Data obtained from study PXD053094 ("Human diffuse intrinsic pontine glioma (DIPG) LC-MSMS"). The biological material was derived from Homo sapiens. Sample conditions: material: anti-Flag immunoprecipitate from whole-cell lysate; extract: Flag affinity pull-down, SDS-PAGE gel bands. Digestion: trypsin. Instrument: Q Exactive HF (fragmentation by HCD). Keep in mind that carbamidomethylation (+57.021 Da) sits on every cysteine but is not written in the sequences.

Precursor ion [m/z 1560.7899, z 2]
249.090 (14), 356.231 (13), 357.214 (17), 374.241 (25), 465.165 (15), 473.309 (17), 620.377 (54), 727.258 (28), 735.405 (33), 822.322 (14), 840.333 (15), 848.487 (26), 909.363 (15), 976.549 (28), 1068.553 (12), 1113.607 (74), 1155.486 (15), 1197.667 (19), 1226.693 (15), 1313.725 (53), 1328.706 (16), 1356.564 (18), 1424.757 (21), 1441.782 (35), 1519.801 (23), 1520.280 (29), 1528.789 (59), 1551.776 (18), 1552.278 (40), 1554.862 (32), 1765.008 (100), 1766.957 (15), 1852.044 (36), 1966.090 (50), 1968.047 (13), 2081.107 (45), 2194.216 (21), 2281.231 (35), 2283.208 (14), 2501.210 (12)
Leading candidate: M[+15.9949]TTDFDLSLDNSPLLQSIHQLDFVQVK (99%)
Modifications: oxidation on M1; Elemental formula: C138H218N34O46S; Calculated mass: 3119.5485 Da; Error: +5.4 ppm; Backbone bonds with an ion: 20 of 26; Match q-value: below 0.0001; Protein's organism: Homo sapiens; Order not fixed by the main ion series: M1-T2, T3-D4, F5-D6, P13-L14, Q25-K27
Fragment annotation: 1765.008 (y15), 1113.607 (y9), 1528.789 (prec-CH4SO++), 620.377 (y5), 1313.725 (y11), 1966.090 (y17), 2081.107 (y18), 1552.278 (prec-NH3++), 1852.044 (y16), 2281.231 (y20), 1441.782 (y12), 735.405 (y6), 1554.862 (y13), 727.258 (b6), 976.549 (y8), 848.487 (y7), 374.241 (y3), 2194.216 (y19), 1424.757 (y12-NH3), 1197.667 (y21++), 1551.776 (prec-H2O++), 1356.564 (b12), 357.214 (y3-NH3), 473.309 (y4), 1328.706 (y23++), 909.363 (b8-H2O), 465.165 (b4), 1155.486 (b10), 1226.693 (y10), 249.090 (b2), 356.231 (y3-H2O), 2501.210 (b22)